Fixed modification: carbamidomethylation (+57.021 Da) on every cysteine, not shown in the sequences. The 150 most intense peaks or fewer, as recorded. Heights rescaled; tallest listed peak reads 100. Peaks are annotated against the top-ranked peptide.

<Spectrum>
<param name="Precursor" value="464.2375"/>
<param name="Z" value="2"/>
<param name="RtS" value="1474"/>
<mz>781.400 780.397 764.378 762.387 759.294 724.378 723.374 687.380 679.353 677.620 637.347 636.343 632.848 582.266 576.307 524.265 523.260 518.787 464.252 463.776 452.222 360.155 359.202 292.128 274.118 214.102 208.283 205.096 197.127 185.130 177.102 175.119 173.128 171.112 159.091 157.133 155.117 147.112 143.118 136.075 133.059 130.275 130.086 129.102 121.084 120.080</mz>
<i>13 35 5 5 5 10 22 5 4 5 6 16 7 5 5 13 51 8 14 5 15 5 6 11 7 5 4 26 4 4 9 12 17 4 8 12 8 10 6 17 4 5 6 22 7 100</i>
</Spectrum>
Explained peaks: 175.119 (y1) | 452.222 (y3) | 523.260 (y4) | 636.343 (y5) | 723.374 (y6) | 780.397 (y7) | 205.096 (b2) | 292.128 (b3) | 762.387 (y7-H2O) | 274.118 (b3-H2O) | 177.102 (a2) | 120.080 (imm. F) | 136.075 (imm. Y) | 121.084 (imm. F 13C) | 524.265 (y4 13C) | 637.347 (y5 13C) | 724.378 (y6 13C) | 781.400 (y7 13C)
Candidate sequences:
#1 FGSIAYNR (almost certain)
Mods: none; Molecular formula: C42H62N12O12; Theoretical neutral mass: 926.4610 Da; Cleavages seen: 6 of 7; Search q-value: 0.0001; Protein match: Integrator complex subunit 1 R4 domain-containing protein (CELE_F32H2.10, Q95QH1); Residues: 143-150; Neutral mass: 926.460 Da; Residues whose order the peaks leave open: Y6-N7

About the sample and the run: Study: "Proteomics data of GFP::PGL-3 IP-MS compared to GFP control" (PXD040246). The sample was taken from Caenorhabditis elegans. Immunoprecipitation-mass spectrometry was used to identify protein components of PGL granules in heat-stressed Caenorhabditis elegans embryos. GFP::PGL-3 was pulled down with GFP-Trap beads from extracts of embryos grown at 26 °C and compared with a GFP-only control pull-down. Sample details: material: embryos; treatment: heat stress (26 °C); extract: GFP-Trap immunoprecipitation. Enzyme used for proteolysis: trypsin. Fragmentation was carried out by HCD, with Orbitrap Exploris 480 as the instrument.